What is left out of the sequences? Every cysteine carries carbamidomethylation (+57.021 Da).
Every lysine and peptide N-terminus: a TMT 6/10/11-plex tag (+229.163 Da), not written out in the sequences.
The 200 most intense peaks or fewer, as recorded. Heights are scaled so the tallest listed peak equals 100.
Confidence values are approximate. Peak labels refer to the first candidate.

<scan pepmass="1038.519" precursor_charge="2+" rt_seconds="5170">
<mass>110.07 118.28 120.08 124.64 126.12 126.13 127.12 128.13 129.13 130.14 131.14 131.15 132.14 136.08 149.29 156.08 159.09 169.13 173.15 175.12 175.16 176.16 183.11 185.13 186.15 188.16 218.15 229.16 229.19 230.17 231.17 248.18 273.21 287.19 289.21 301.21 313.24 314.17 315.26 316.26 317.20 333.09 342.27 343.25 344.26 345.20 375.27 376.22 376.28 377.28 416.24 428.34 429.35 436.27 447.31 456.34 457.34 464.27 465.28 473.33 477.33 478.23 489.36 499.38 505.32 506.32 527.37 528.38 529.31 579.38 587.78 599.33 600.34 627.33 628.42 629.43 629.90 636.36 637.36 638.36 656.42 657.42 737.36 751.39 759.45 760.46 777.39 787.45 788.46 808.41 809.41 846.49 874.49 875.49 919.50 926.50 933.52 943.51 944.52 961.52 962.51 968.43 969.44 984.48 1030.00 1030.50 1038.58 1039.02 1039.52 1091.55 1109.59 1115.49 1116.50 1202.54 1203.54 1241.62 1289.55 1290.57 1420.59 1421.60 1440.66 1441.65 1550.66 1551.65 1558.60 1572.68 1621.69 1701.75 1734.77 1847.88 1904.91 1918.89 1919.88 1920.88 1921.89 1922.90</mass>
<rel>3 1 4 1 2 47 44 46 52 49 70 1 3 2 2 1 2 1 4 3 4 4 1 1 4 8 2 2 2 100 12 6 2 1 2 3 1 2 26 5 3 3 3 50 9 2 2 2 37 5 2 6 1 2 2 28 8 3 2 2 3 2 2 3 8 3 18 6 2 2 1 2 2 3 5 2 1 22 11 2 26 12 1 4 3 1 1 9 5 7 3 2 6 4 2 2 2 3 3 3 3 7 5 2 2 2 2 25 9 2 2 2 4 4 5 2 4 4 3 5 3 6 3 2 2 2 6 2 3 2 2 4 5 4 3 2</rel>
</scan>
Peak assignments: 376.28 -> y1; 505.32 -> y2; 636.36 -> y3; 751.39 -> y4; 808.41 -> y5; 968.43 -> y6; 1115.49 -> y7; 1202.54 -> y8; 1289.55 -> y9; 1420.59 -> y10; 343.25 -> b1; 456.34 -> b2; 527.37 -> b3; 656.42 -> b4; 787.45 -> b5; 874.49 -> b6; 961.52 -> b7; 1440.66 -> b11; 943.51 -> b7-H2O; 315.26 -> a1; 428.34 -> a2; 499.38 -> a3; 628.42 -> a4; 846.49 -> a6; 1030.00 -> prec-NH3++; 185.13 -> int. LA; 314.17 -> int. LAE; 333.09 -> int. CGD; 120.08 -> immonium F; 230.17 -> whole tag; 126.12 -> reporter ion; 126.13 -> reporter ion; 127.12 -> reporter ion; 128.13 -> reporter ion; 129.13 -> reporter ion; 130.14 -> reporter ion; 131.14 -> reporter ion; 132.14 -> reporter ion M+1; 231.17 -> whole tag M+1; 316.26 -> a1 M+1; 344.26 -> b1 M+1; 377.28 -> y1 M+1; 429.35 -> a2 M+1; 457.34 -> b2 M+1; 506.32 -> y2 M+1; 528.38 -> b3 M+1; 637.36 -> y3 M+1; 638.36 -> y3 M+2; 657.42 -> b4 M+1; 788.46 -> b5 M+1; 809.41 -> y5 M+1; 875.49 -> b6 M+1; 944.52 -> b7-H2O M+1; 969.44 -> y6 M+1; 1030.50 -> prec-NH3++ M+1; 1203.54 -> y8 M+1; 1290.57 -> y9 M+1
Candidate peptides:
- LLAEMSSFCGDMEK - firm, 99%
PTMs: only the fixed ones
Elemental formula: C83[13C]8H148N18[15N]2O28S3
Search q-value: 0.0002
Order taken from the database: none

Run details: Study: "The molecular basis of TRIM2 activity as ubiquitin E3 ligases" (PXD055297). Organisms in this study: Homo sapiens and Mus musculus. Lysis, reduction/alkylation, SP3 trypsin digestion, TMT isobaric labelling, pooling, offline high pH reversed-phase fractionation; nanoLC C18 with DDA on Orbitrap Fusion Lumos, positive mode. Protease used: trypsin. The data were collected using HCD fragmentation.